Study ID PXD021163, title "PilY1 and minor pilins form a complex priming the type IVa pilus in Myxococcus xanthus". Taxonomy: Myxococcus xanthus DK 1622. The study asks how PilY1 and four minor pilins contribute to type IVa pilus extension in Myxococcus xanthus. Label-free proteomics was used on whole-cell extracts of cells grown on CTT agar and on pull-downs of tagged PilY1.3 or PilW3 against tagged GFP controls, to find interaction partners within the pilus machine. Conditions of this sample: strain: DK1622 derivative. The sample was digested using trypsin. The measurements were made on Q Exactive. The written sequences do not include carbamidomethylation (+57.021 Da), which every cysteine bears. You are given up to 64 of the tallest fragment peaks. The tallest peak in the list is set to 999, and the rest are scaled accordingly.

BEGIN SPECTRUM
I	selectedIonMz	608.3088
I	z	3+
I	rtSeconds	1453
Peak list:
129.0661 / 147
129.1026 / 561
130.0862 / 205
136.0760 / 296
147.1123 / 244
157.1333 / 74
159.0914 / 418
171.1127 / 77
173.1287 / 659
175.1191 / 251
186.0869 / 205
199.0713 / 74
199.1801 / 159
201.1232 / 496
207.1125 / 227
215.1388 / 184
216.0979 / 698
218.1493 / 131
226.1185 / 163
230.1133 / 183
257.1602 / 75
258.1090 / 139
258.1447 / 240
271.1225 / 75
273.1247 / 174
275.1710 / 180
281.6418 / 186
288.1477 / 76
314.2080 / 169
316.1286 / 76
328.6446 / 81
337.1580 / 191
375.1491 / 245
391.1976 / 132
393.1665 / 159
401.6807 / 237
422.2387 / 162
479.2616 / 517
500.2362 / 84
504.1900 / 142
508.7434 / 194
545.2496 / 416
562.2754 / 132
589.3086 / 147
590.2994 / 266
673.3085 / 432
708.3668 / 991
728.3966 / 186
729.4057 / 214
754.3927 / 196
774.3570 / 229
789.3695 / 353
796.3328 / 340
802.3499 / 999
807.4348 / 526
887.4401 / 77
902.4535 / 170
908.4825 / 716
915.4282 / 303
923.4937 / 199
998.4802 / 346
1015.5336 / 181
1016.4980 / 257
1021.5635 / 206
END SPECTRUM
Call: MREQQELTVTQGFQK [0.99]
PTMs: none
Molecular formula: C77H127N23O26S
Theoretical neutral mass: 1821.9043 Da
Mass error: +0.1 ppm
Matched intensity: 65%
Bond coverage: 11 of 14
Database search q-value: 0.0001
Protein match: Membrane protein insertase YidC (yidC, Q1CVG1)
Location: 115-129
Assignments: 802.35 (b6+), 708.37 (y6+), 908.48 (y8+), 173.13 (TV-CO internal), 129.10 (y1-H2O+), 807.43 (y7+), 479.26 (y4+), 201.12 (TV internal), 673.31 (b5+), 545.25 (b4+), 998.48 (b8-H2O+), 915.43 (b7+), 590.30 (y5-NH3+), 147.11 (y1+), 258.14 (y2-NH3+), 401.68 (b6++), 774.36 (a6+), 1021.56 (y9+), 130.09 (y1-NH3+), 186.09 (QG internal), 508.74 (b8++), 337.16 (b5++), 215.14 (LT internal), 230.11 (TQ internal), 275.17 (y2+), 273.12 (b4++), 314.21 (LTV internal), 422.24 (y3+), 393.17 (b6-NH3++), 258.11 (EQ internal), 500.24 (b8-NH3++), 328.64 (b5-NH3++), 887.44 (a7+), 288.15 (b2+), 271.12 (b2-NH3+), 257.16 (y2-H2O+)